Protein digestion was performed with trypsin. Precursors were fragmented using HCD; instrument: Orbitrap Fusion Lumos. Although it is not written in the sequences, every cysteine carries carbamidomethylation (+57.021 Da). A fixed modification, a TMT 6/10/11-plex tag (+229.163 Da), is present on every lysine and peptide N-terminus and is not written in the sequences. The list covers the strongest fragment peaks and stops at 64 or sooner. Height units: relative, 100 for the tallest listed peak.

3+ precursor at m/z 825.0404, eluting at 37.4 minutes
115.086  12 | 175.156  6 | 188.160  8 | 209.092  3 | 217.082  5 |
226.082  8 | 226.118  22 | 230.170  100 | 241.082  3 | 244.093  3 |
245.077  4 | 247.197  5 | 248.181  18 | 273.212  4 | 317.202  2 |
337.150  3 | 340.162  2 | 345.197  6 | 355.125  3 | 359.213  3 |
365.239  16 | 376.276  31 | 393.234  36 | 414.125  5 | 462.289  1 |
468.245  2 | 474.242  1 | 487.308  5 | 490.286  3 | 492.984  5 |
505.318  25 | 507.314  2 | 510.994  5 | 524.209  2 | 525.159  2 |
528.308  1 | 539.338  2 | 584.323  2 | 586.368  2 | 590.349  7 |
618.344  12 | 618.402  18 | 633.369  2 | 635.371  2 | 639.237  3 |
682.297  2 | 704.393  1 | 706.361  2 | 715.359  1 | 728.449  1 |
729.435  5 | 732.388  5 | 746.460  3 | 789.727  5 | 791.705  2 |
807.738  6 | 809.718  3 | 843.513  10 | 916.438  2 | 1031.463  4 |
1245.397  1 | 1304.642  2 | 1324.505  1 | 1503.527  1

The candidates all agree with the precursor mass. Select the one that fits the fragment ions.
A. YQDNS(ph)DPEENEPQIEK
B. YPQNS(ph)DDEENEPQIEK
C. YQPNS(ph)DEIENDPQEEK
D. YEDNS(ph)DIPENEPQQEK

B = YPQNS(ph)DDEENEPQIEK. Matched b and y fragment ions: 6 for A, 9 for B, 5 for C and 4 for D.

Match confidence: 99%
Peak assignments:
mz,ion
230.170,whole tag
393.234,b(1)
376.276,y(1)
505.318,y(2)
618.402,y(3)
365.239,a(1)
618.344,b(3)
843.513,y(5)
590.349,a(3)
487.308,y(2)-H2O
729.435,y(4)-NH3
732.388,b(4)
1031.463,b(7)-H3PO4
490.286,b(2)
746.460,y(4)
340.162,int PQN
916.438,b(6)-H3PO4
468.245,int EPQI
715.359,b(4)-NH3
704.393,a(4)
462.289,a(2)
728.449,y(4)-H2O